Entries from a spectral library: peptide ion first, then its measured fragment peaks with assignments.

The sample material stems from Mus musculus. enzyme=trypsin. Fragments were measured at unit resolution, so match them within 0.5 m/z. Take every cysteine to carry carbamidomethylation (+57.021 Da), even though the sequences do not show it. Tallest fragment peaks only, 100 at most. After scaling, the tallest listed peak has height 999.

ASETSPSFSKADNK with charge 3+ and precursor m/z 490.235
102.01 = 209
110.07 = 646
113.12 = 121
120.14 = 102 "imm F"
129.13 = 722 "y1-H2O"
130.02 = 188
131.07 = 280 "a2 or y2^2"
141.01 = 109
147.12 = 117 "y1"
157.11 = 161
158.14 = 79
159.06 = 257 "b2"
161.04 = 123
167.04 = 101
171.02 = 130
175.12 = 217
185.13 = 227
187.19 = 108
189.06 = 265
195.12 = 79 "b4^2"
199.05 = 116
213.06 = 87
217.08 = 197
226.19 = 108
244.06 = 91
254.14 = 205
261.17 = 325 "y2"
262.12 = 97
266.15 = 78
270.14 = 90 "b3-H2O"
272.14 = 98
283.21 = 169
297.28 = 84
300.14 = 139
329.25 = 90
332.01 = 138
353.04 = 120
357.18 = 344
358.39 = 122
361.34 = 265
369.14 = 86
387.22 = 95
397.05 = 84
402.22 = 115
410.97 = 110
428.27 = 204
430.34 = 105
436.32 = 104
443.39 = 130
445.29 = 104
447.30 = 123 "y4"
448.71 = 145 "y8^2"
456.26 = 377
457.19 = 104
472.37 = 128
477.54 = 84
497.42 = 999 "y9^2"
498.33 = 119
502.13 = 158
521.04 = 97
526.26 = 80
528.78 = 78
531.98 = 157
540.78 = 277 "y10^2"
543.94 = 79
547.30 = 113 "b11^2"
549.29 = 88
561.52 = 101
565.42 = 175
569.95 = 839
570.91 = 156
575.29 = 106 "y5"
589.55 = 80
591.49 = 80 "y11^2"
593.37 = 181
610.48 = 123
618.38 = 76
619.59 = 571
620.53 = 77
637.54 = 74
645.37 = 78 "y6-NH3"
646.58 = 100
647.27 = 90
662.44 = 198 "y6"
663.48 = 102 "y6 13C"
683.55 = 711
684.32 = 192
733.40 = 211
734.28 = 83
752.09 = 83
809.45 = 177 "y7"
810.45 = 115 "y7 13C"
847.42 = 86
879.38 = 85
885.44 = 182
886.45 = 87
896.50 = 253 "y8"
897.53 = 94 "y8 13C"
993.49 = 412 "y9"
994.62 = 170 "y9 13C"
Estimated confidence: 99%

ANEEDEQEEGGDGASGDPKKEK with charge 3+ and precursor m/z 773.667
102.05 = 92
110.10 = 164
129.07 = 333 "y1-H2O"
141.02 = 290
169.09 = 259 "b2-NH3"
186.11 = 547 "b2"
187.02 = 92
226.18 = 307
240.14 = 173
241.15 = 122
245.10 = 156
258.15 = 180 "y2-H2O"
259.07 = 115
298.09 = 223 "b3-NH3"
315.13 = 255 "b3"
315.97 = 119
354.22 = 133
356.15 = 182
371.47 = 132
373.17 = 99
374.14 = 131
387.11 = 96
404.34 = 157 "y3"
427.17 = 93 "b4-NH3"
466.17 = 131
478.28 = 102
483.26 = 139
484.33 = 112
485.13 = 122
488.05 = 142
501.28 = 105
502.17 = 133
508.99 = 123 "y10^2"
515.00 = 91
540.88 = 90
542.16 = 123 "b5-NH3"
547.72 = 116
549.81 = 91
552.76 = 105
556.33 = 190
558.03 = 118
575.11 = 136
579.40 = 101
589.34 = 119
595.02 = 95 "y12^2 or b11^2"
596.45 = 122
597.39 = 91
603.03 = 106
609.13 = 118
611.35 = 163
612.64 = 160
614.26 = 169
623.17 = 123
623.96 = 212
627.52 = 104
629.43 = 999 "y5"
630.36 = 433 "y5 13C"
631.21 = 159
638.48 = 128
643.94 = 194
653.11 = 102
656.35 = 140
657.82 = 180
658.78 = 171
660.83 = 103
661.84 = 148
662.72 = 100
666.94 = 91
670.27 = 384 "b6-H2O"
670.98 = 394
674.31 = 91
688.23 = 146 "b6"
693.85 = 100
710.46 = 123
720.60 = 90
723.32 = 131
739.51 = 101
743.42 = 192
745.25 = 108
746.41 = 119
747.55 = 124
752.20 = 121
753.07 = 150
756.55 = 108
799.57 = 128
801.51 = 90 "y7"
807.96 = 215
808.69 = 109
853.08 = 181
871.69 = 100
872.45 = 95
875.42 = 97
881.26 = 115
888.54 = 233 "y8"
889.58 = 135 "y8 13C"
938.78 = 190
1003.10 = 161 "y19^2"
1016.55 = 197 "y10"
1017.63 = 102 "y10 13C"
1245.64 = 95 "y13"
Estimated confidence: 99%

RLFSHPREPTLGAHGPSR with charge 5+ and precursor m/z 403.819
110.05 = 999 "imm H"
111.06 = 84
112.11 = 38
120.06 = 99 "imm F"
127.07 = 50
129.08 = 33
130.05 = 34
131.15 = 54
155.12 = 37
157.06 = 61
158.06 = 39
175.14 = 135 "y1"
180.12 = 48
181.11 = 30
195.11 = 37
197.08 = 39
225.16 = 66
242.14 = 100 "a2"
254.16 = 61
262.17 = 85 "y2"
266.29 = 32
268.38 = 32
270.16 = 50 "b2"
277.26 = 191 "y5^2"
288.18 = 56
295.15 = 48
298.95 = 42
307.30 = 96
312.92 = 44
321.21 = 37
323.31 = 31
332.51 = 52
338.24 = 44
341.11 = 48
342.00 = 83
355.15 = 33
359.22 = 107 "y3"
360.24 = 31 "y3 13C"
366.16 = 36
383.22 = 40
386.20 = 60
389.31 = 59 "a3"
397.66 = 32
398.38 = 47
399.19 = 77
408.19 = 44
416.27 = 400 "y4"
417.24 = 158
418.20 = 50
439.85 = 35
444.79 = 35
447.94 = 49
449.21 = 37
459.11 = 54
466.25 = 44
474.34 = 35
476.34 = 113 "a4"
477.27 = 38
480.38 = 30
486.29 = 74
487.27 = 32
498.58 = 46
502.27 = 36
503.34 = 52
504.29 = 168 "b4"
505.27 = 54 "b4 13C"
512.54 = 33
536.28 = 31
553.34 = 125 "y5"
554.31 = 32 "y5 13C"
565.33 = 131
566.33 = 58
581.30 = 47
589.34 = 46
590.14 = 36
593.70 = 30
597.50 = 77
602.57 = 141 "b10-H2O^2"
611.44 = 73
612.47 = 44
613.36 = 30
624.35 = 33
641.39 = 60 "b5"
645.45 = 37
666.39 = 33
674.23 = 43
676.44 = 37
681.37 = 89 "y7"
682.47 = 81
687.70 = 57
693.40 = 41
696.60 = 123 "b12^2"
697.35 = 36
718.14 = 59
751.42 = 51
752.38 = 32
794.43 = 100 "y8"
795.52 = 50 "y8 13C"
822.47 = 57
823.41 = 33
Estimated confidence: 99%